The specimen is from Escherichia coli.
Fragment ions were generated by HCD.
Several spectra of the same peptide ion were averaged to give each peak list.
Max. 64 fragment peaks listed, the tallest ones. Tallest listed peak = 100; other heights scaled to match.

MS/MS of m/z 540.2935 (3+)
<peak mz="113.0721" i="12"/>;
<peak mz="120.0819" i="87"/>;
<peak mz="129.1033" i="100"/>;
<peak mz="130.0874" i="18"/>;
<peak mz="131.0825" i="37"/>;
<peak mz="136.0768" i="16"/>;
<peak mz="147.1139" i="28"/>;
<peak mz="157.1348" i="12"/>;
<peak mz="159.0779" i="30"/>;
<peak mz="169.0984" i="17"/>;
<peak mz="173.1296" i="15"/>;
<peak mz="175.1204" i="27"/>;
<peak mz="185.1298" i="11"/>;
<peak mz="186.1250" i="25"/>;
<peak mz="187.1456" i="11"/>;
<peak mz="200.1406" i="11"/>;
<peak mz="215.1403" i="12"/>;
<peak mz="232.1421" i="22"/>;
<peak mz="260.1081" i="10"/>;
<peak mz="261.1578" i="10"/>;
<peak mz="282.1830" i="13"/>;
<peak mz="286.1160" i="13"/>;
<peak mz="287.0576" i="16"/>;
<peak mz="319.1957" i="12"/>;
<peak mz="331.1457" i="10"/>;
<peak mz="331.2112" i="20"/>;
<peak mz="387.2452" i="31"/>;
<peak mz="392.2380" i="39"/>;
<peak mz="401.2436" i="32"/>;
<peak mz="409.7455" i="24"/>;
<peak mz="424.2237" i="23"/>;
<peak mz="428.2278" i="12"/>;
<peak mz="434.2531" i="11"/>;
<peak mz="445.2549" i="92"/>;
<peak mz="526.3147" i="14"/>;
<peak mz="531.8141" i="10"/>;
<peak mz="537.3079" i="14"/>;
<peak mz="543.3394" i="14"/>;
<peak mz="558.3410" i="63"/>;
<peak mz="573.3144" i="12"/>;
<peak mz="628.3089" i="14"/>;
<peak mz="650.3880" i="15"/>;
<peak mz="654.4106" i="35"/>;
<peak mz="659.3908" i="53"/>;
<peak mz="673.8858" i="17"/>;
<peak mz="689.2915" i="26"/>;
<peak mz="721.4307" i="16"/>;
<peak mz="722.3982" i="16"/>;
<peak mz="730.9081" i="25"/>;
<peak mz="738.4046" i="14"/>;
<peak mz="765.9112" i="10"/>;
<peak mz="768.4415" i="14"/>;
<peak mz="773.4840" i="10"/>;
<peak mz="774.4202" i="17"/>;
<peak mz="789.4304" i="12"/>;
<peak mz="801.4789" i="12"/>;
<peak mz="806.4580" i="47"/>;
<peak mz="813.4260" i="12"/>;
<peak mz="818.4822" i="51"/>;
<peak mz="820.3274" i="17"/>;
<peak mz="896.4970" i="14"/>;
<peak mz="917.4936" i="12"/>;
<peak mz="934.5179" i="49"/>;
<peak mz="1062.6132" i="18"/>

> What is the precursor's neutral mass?
(m/z − 1.00728) × 3 = 1617.859 Da.

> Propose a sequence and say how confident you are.
ASNGNLKQFTINVGR, very high, 99%

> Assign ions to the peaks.
imm(F) 120.0819, a2 131.0825, b2 159.0779, y1 175.1204, internal-TI-CO 187.1456, internal-TI 215.1403, y2 232.1421, internal-NGN 286.1160, y3 331.2112, y4-NH3 428.2278, y4 445.2549, y9(2+) 531.8141, y5 558.3410, y6 659.3908, y12(2+) 673.8858, y13-NH3(2+) 722.3982, y13(2+) 730.9081, y14-NH3(2+) 765.9112, y14(2+) 774.4202, y7-NH3 789.4304, y7 806.4580, b8 813.4260, y8-NH3 917.4936, y8 934.5179, y9 1062.6132

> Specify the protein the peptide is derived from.
Outer-membrane lipoprotein carrier protein (lolA, P61316), residues 140 to 154.